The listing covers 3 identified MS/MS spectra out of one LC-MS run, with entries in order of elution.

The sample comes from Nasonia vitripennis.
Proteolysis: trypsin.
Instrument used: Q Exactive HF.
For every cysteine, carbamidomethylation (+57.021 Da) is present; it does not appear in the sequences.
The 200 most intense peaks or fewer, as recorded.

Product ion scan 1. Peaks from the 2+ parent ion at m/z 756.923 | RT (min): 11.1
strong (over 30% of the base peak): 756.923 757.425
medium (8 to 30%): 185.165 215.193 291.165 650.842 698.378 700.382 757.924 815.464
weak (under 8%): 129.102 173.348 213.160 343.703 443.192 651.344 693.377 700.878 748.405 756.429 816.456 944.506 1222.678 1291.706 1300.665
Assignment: IVGGNKEPAKVESGK (0.90)
Peak annotations:
m/z 129.102: y(1)-18
m/z 185.165: a(2)
m/z 213.160: b(2)
m/z 291.165: y(3)
m/z 650.842: y(13)^2+
m/z 651.344: y(13)^2+ isotope
m/z 698.378: b(7)
m/z 700.382: y(14)^2+
m/z 748.405: parent-17^2+
m/z 756.923: parent^2+
m/z 757.425: parent^2+ isotope
m/z 757.924: parent^2+ 2nd isotope
m/z 815.464: y(8)
m/z 944.506: y(9)
m/z 1222.678: b(12)
m/z 1291.706: b(13)-18
m/z 1300.665: y(13)

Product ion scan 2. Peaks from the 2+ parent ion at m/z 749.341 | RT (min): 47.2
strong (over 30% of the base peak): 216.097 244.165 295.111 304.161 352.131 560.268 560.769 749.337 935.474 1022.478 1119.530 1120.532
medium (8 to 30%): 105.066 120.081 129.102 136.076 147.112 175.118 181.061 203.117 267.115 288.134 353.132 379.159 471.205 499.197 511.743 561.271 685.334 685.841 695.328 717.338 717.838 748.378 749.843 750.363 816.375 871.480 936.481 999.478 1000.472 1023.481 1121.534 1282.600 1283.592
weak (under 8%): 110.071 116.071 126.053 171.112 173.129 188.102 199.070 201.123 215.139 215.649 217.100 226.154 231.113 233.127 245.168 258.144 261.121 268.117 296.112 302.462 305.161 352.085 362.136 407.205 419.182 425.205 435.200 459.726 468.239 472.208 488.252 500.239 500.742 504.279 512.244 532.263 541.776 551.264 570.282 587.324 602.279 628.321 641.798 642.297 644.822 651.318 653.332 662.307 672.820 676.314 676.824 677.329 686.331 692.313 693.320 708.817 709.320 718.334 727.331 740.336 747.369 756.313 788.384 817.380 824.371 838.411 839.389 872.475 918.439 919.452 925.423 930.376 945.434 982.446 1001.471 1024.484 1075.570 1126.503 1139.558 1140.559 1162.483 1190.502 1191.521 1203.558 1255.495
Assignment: SQYPPTEYIDER (0.90)
Peak annotations:
m/z 136.076: immonium Y
m/z 175.118: y(1)
m/z 188.102: a(2)
m/z 199.070: b(2)-17
m/z 216.097: b(2)
m/z 217.100: b(2) isotope
m/z 233.127: internal-YP-28
m/z 261.121: internal-YP
m/z 304.161: y(2)
m/z 305.161: y(2) isotope
m/z 362.136: b(3)-17
m/z 379.159: b(3)
m/z 419.182: y(3)
m/z 511.743: y(8)^2+
m/z 512.244: y(8)^2+ isotope
m/z 532.263: y(4)
m/z 551.264: y(9)-18^2+
m/z 560.268: y(9)^2+
m/z 560.769: y(9)^2+ isotope
m/z 561.271: y(9)^2+ 2nd isotope
m/z 641.798: y(10)^2+
m/z 642.297: y(10)^2+ isotope
m/z 695.328: y(5)
m/z 740.336: parent-18^2+
m/z 824.371: y(6)
m/z 925.423: y(7)
m/z 1022.478: y(8)
m/z 1023.481: y(8) isotope
m/z 1024.484: y(8) 2nd isotope
m/z 1119.530: y(9)
m/z 1120.532: y(9) isotope
m/z 1121.534: y(9) 2nd isotope
m/z 1282.600: y(10)
m/z 1283.592: y(10) isotope

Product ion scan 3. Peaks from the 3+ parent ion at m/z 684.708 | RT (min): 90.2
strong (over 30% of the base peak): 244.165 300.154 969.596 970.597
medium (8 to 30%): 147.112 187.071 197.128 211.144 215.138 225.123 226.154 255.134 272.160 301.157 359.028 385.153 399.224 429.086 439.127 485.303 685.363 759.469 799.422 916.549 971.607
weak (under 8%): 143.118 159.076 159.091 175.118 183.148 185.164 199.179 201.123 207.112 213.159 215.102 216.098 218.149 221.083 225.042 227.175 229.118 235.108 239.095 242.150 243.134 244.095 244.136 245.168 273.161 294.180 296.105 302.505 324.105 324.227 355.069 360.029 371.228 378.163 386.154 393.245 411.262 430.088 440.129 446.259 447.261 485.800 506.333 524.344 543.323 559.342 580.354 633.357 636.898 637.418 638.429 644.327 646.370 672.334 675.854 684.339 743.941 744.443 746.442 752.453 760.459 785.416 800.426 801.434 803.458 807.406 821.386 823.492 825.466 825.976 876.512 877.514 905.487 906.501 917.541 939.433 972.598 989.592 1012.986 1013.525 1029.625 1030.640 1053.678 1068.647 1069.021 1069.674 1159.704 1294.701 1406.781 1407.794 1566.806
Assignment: EICYDVLGLLDKYLIPK (0.99)
Peak annotations:
m/z 147.112: y(1)
m/z 215.138: a(2)
m/z 225.123: b(2)-18
m/z 226.154: y(2)-18
m/z 243.134: b(2)
m/z 244.136: b(2) isotope
m/z 244.165: y(2)
m/z 245.168: y(2) isotope
m/z 324.227: internal-LIP
m/z 378.163: internal-YDV
m/z 385.153: b(3)-18
m/z 386.154: b(3)-18 isotope
m/z 399.224: internal-GLLD
m/z 439.127: internal-CYD
m/z 440.129: internal-CYD isotope
m/z 543.323: y(9)-17^2+
m/z 580.354: y(10)^2+
m/z 636.898: y(11)^2+
m/z 743.941: y(13)^2+
m/z 744.443: y(13)^2+ isotope
m/z 825.466: y(14)^2+
m/z 876.512: y(7)
m/z 877.514: y(7) isotope
m/z 905.487: y(15)^2+
m/z 989.592: y(8)
m/z 1159.704: y(10)